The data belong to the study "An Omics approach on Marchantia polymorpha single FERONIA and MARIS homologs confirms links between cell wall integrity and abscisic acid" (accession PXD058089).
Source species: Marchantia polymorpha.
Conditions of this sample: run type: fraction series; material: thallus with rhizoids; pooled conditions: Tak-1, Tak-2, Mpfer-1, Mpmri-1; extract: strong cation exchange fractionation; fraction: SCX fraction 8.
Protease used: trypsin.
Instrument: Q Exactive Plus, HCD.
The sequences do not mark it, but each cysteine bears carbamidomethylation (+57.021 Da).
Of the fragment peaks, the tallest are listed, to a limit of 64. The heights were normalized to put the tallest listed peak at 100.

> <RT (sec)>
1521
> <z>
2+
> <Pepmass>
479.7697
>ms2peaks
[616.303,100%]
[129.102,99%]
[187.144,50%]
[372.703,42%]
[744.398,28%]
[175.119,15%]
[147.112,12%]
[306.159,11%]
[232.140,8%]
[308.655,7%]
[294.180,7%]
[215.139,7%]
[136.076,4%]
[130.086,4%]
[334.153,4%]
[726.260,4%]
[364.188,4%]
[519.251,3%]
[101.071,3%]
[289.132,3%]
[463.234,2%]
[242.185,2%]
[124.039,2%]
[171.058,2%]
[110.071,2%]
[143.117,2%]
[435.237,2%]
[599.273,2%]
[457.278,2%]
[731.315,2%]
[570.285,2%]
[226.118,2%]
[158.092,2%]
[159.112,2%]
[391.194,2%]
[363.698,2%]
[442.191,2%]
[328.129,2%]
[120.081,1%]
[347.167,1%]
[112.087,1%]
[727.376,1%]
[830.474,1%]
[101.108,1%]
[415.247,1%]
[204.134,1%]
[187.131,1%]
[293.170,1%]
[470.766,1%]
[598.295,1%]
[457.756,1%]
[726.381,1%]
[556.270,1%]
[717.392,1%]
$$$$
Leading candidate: TIKPQTDR, probability 99%
Monoisotopic mass: 957.5243 Da
Precursor error: +0.5 ppm
Protein match: Adenosylhomocysteinase (AXG93_4360s1170, A0A176W2L4)
Position in protein: 485-492
Organism: Marchantia polymorpha
Identified fragments: 175.119 y1 +R, 391.194 y3 +TD, 519.251 y4 +Q, 616.303 y5 +P, 308.655 y5++, 744.398 y6 +K, 372.703 y6++, 215.139 b2 +TI, 158.092 y1-NH3, 598.295 y5-H2O, 599.273 y5-NH3, 726.381 y6-H2O, 727.376 y6-NH3, 363.698 y6-H2O++, 364.188 y6-NH3++, 187.144 a2, 470.766 precursor-H2O++, 226.118 internal-PQ, 242.185 internal-IK, 442.191 internal-PQTD, 101.071 Q immonium, 101.108 K immonium, 112.087 R-NH3 immonium